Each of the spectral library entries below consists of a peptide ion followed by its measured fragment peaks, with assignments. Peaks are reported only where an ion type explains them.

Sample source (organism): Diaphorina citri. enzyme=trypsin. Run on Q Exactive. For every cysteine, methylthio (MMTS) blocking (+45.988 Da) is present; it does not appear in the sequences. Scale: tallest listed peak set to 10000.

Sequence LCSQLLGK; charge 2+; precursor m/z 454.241
84.045: 656 imm Q-NH3 | 84.081: 1410 imm K-NH3 | 86.097: 10000 imm L/I | 101.071: 537 imm Q | 129.102: 1718 y1-H2O | 130.086: 566 y1-NH3 | 147.112: 884 y1 | 204.134: 809 y2 | 216.098: 673 SQ internal | 235.093: 2026 a2 |
263.087: 271 b2 | 317.218: 741 y3 | 329.181: 583 SQL internal | 365.095: 344 CSQ internal | 430.300: 376 y4 | 645.390: 708 y6 | 794.389: 382 y7
Conf.: confident, 99%

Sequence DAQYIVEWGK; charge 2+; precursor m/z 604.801
84.045: 3735 imm E-H2O | 84.081: 3127 imm K-NH3 | 86.097: 10000 imm L/I | 101.071: 6216 imm Q | 102.055: 1135 imm E | 129.102: 3618 y1-H2O | 130.086: 1287 y1-NH3 | 136.076: 2920 imm Y | 147.113: 1698 y1 | 159.076: 4128 a2 |
159.091: 1243 imm W | 186.124: 857 y2-H2O | 187.071: 3384 b2 | 204.134: 1810 y2 | 315.130: 1984 b3 | 390.213: 2915 y3 | 478.192: 868 b4 | 502.764: 1132 y8-H2O(2+) | 519.257: 1209 y4 | 618.326: 1957 y5 |
731.409: 1464 y6 | 894.477: 1483 y7
Conf.: confident, 99%

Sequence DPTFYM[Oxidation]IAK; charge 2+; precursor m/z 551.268
84.081: 4302 imm K-NH3 | 86.097: 10000 imm L/I | 88.040: 882 a1 | 120.081: 4746 imm F | 129.102: 4587 y1-H2O | 130.086: 1597 y1-NH3 | 136.076: 2966 imm Y | 147.113: 2886 y1 | 185.092: 3955 a2 | 195.075: 1323 b2-H2O |
213.086: 2974 b2 | 218.150: 1114 y2 | 221.128: 2399 TF-CO internal | 249.121: 1199 TF internal | 296.124: 2042 b3-H2O | 314.134: 1581 b3 | 331.234: 1270 y3 | 493.753: 1199 y8(2+) | 577.334: 882 y5-CH4SO | 641.336: 1852 y5 |
788.399: 1998 y6 | 889.443: 1160 y7
Conf.: confident, 99%

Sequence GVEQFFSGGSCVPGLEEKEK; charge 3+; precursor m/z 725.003
155.081: 637 PG internal | 157.097: 1825 b2 | 169.133: 659 VP-CO internal | 197.128: 919 VP internal | 240.097: 2125 EQ-H2O internal | 258.108: 1809 EQ internal | 267.149: 955 y4(2+) | 268.165: 633 PGL internal | 286.140: 588 b3 | 387.166: 858 EQF-H2O internal |
397.210: 486 PGLE internal | 404.250: 487 y3 | 405.177: 538 EQF internal | 465.251: 2959 y8(2+) | 526.249: 667 PGLEE internal | 533.286: 646 y4 | 654.346: 1076 PGLEEK internal | 662.337: 831 y5 | 733.341: 871 y14(2+) | 733.838: 1141 y14(2+) isotope |
806.873: 523 y15(2+) | 832.433: 1100 y7 | 911.487: 569 y8-H2O | 929.493: 10000 y8 | 1028.561: 922 y9 | 1465.670: 609 y14 | 1466.667: 716 y14 isotope
Conf.: confident, 99%

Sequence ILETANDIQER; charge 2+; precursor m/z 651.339
175.119: 1512 y1 | 199.181: 10000 a2 | 215.139: 773 LE-CO internal | 227.176: 4641 b2 | 243.134: 1573 LE internal | 304.163: 511 y2 | 356.221: 586 b3 | 415.191: 510 y3-NH3 | 432.213: 677 y3 | 545.308: 2073 y4 |
660.332: 1324 y5 | 774.375: 2834 y6 | 845.419: 2133 y7 | 946.458: 4175 y8 | 1057.487: 1349 y9-H2O | 1075.500: 5820 y9 | 1188.583: 841 y10
Conf.: confident, 99%